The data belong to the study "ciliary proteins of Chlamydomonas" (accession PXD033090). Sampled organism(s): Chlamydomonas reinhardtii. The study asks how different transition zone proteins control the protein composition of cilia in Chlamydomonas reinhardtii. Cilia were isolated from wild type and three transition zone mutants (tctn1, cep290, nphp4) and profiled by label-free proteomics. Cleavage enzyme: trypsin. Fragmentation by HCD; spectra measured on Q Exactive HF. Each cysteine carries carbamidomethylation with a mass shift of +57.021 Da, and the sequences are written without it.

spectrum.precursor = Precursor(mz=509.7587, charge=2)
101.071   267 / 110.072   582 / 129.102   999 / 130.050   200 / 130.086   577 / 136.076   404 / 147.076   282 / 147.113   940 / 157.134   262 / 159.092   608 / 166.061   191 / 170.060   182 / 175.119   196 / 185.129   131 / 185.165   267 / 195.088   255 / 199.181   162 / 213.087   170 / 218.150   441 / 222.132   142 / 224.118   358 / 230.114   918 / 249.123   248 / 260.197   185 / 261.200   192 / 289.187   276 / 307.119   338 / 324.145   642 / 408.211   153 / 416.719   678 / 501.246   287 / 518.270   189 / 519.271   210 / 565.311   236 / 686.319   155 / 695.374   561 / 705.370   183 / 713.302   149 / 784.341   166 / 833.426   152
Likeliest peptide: WHGSYVAAK
Certainty: 99%
Lower-ranked matches: none
Mods: none
Formula: C48H67N13O12
Calculated monoisotopic mass: 1017.5032 Da
Precursor error: -0.4 ppm
Explained intensity: 55%
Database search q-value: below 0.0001
Protein: Protein kinase domain-containing protein (CHLRE_03g168150v5, A0A2K3DWW9)
Observed mass: 1017.503 Da
Order not fixed by the main ion series: G3-V6
Peaks accounted for: 147.113 (y1); 218.150 (y2); 289.187 (y3); 695.374 (y7); 416.719 (y8^2+); 324.145 (b2); 129.102 (y1-H2O); 130.086 (y1-NH3); 408.211 (y8-NH3^2+); 501.246 (precursor-NH3^2+); 195.088 (internal HG); 110.072 (Imm-H); 136.076 (Imm-Y); 159.092 (Imm-W)